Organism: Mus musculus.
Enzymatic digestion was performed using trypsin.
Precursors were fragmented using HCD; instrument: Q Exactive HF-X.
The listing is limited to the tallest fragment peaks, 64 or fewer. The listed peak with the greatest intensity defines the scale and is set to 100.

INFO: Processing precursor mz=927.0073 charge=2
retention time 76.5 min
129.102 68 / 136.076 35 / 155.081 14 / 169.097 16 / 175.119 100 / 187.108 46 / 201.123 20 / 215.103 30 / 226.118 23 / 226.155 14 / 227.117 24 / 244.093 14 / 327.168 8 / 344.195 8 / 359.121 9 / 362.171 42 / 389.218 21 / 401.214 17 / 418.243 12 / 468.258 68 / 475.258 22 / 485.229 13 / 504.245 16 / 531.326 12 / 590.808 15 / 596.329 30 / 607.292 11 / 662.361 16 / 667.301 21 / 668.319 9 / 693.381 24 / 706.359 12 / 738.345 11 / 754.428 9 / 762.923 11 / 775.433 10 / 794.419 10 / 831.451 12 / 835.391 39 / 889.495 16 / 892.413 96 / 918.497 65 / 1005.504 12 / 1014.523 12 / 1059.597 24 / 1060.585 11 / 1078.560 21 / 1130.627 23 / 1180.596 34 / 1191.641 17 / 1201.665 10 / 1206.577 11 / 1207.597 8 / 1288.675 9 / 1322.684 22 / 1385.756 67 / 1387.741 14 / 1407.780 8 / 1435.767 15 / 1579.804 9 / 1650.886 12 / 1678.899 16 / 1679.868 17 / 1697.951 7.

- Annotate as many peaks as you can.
  y1 175.119
y4 418.243
y5 531.326
y6 662.361
y8 889.495
y10 1059.597
y11 1130.627
y12 1201.665
y14 1385.756
y14^2 693.381
b4 468.258
b8 794.419
b11 1078.560
b12 1191.641
b12^2 596.329
b13 1322.684
b14 1435.767
b16 1579.804
b17 1678.899
y3-17 344.195
y4-17 401.214
y15-17^2 762.923
b7-17 706.359
b17-17^2 831.451
a14 1407.780
prec-17^2 918.497
internal-SV-18 169.097
internal-SV 187.108
internal-IS 201.123
internal-PSAA 327.168

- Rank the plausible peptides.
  {"(-17.03)-QISRPSAAGINLMIGSVR": 0.99}

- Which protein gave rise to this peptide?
  ATP-dependent RNA helicase A (Dhx9, O70133), residues 1138 to 1155.

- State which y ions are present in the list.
  y1, y4, y5, y6, y8, y10, y11, y12 and y14.